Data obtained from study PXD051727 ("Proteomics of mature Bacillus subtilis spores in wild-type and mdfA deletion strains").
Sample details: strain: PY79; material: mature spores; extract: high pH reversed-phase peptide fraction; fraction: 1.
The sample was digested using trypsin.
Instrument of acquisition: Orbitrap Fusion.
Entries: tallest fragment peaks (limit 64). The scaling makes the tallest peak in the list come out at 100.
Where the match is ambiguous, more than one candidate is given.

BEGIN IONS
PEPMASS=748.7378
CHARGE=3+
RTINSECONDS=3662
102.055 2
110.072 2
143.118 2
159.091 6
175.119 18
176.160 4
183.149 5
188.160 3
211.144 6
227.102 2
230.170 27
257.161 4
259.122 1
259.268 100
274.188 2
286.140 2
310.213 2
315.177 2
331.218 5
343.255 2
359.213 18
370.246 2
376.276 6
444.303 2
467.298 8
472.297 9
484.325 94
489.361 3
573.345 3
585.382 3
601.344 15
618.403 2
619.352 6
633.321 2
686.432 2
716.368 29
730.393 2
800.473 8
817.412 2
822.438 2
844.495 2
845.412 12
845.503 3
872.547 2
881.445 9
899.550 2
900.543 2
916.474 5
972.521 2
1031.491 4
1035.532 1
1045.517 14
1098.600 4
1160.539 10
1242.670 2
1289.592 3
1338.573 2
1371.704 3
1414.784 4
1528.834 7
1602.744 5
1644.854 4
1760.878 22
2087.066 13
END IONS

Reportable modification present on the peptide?
Yes, report a TMT 6/10/11-plex tag on the N-terminus, deamidation on N4 and a TMT 6/10/11-plex tag on K9.

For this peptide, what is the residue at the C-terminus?
Arginine (R).

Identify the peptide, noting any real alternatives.
1. (+229.16)-EIEN(+0.98)EWEQK(+229.16)DPLVR (prob. 0.99)

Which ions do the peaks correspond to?
102.055: E immonium; 159.091: W immonium; 175.119: y1; 183.149: internal PL-CO; 211.144: internal PL; 230.170: intact tag; 257.161: y2-NH3; 274.188: y2; 310.213: internal PLV; 331.218: a1; 359.213: b1; 370.246: y3-NH3; 444.303: a2; 467.298: y4-NH3; 472.297: b2; 484.325: y4; 573.345: a3; 601.344: b3; 716.368: b4; 730.393: internal EQK(+229.16)D; 817.412: a5; 822.438: y11^2+; 845.412: b5; 1031.491: b6; 1160.539: b7; 1528.834: y10; 1760.878: b10

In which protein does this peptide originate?
Pyruvate dehydrogenase E1 component subunit alpha (pdhA, P21881), residues 288 to 301.

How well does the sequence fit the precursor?
That is an error of +3.4 ppm, since the calculated m/z is 748.7353.

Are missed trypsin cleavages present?
1 skipped, after K9.

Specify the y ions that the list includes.
y1, y2, y4, y10 and y11.